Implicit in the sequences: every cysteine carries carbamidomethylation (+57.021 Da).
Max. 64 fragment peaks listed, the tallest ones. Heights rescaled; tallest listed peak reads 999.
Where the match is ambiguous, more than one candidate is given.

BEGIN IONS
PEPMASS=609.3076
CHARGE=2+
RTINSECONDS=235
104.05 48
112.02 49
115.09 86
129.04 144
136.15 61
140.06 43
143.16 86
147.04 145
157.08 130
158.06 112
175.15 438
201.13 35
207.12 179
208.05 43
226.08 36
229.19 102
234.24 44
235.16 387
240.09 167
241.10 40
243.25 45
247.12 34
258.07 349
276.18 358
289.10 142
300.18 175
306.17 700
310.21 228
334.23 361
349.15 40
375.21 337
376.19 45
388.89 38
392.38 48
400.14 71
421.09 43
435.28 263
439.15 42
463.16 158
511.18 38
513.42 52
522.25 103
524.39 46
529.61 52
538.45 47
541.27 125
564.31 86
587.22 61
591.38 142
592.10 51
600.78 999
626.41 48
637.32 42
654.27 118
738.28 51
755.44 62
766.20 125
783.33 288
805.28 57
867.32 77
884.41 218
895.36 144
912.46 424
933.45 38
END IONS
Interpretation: RQQQLEEMR
Match confidence: 99%
Lower-ranked matches: -
Elemental formula: C48H84N18O17S | Share of listed intensity explained: 47% | Bond coverage: 6 of 8 | Precursor neutral mass: 1216.601 Da
Matched peaks: 175.15 [y(1) +R], 306.17 [y(2) +M], 435.28 [y(3) +E], 564.31 [y(4) +E], 933.45 [y(7) +QQL], 541.27 [b(4)], 654.27 [b(5) +L], 783.33 [b(6) +E], 912.46 [b(7) +E], 157.08 [y(1)-H2O], 289.10 [y(2)-NH3], 524.39 [b(4)-NH3], 637.32 [b(5)-NH3], 895.36 [b(7)-NH3], 129.04 [a(1)], 626.41 [a(5)], 755.44 [a(6)], 522.25 [b(8)^2 or y(8)-H2O^2], 600.78 [prec-H2O^2], 104.05 [immonium M]

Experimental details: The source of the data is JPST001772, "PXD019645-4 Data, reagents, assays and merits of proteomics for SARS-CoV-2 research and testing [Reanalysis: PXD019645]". Peptides were generated by digestion with trypsin. The spectra were recorded on Orbitrap Fusion Lumos. The fragment scans are low resolution (about ±0.5 m/z).